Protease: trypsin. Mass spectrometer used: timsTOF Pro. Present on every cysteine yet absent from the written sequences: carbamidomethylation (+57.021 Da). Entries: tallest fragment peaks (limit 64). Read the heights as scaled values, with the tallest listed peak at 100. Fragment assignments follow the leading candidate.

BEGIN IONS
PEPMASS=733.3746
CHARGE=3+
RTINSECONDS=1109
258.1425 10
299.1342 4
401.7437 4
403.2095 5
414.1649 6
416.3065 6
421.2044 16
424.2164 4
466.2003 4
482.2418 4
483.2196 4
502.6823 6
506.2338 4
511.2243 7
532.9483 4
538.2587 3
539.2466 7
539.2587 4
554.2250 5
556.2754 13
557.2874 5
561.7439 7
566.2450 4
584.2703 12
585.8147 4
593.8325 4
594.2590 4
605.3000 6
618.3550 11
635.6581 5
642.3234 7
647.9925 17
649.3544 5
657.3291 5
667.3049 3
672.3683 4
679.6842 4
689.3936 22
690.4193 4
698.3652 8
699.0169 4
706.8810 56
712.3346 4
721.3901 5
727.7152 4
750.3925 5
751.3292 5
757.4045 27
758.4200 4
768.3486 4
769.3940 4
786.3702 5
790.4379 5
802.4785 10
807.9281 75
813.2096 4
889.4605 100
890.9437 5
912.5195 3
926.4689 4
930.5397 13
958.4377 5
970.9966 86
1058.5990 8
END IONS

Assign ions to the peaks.
618.36 (y5), 689.39 (y6 +A), 802.48 (y7 +I), 401.74 (y7++), 930.54 (y8 +Q), 1058.60 (y9 +Q), 593.83 (y10++ +Q), 706.88 (y12++ +PE), 757.40 (y13++ +T), 807.93 (y14++ +T), 889.46 (y15++ +Y), 971.00 (y16++ +Y), 258.14 (b3 +SGI), 584.27 (b5 +YY), 786.37 (b7 +TT), 672.37 (y6-NH3), 649.35 (y11-H2O++), 698.37 (y12-NH3++), 667.30 (b6-H2O), 556.28 (a5), 483.22 (PEQQ internal)

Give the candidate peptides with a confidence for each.
SGIYYTTPEQQQIASDLKR (0.99)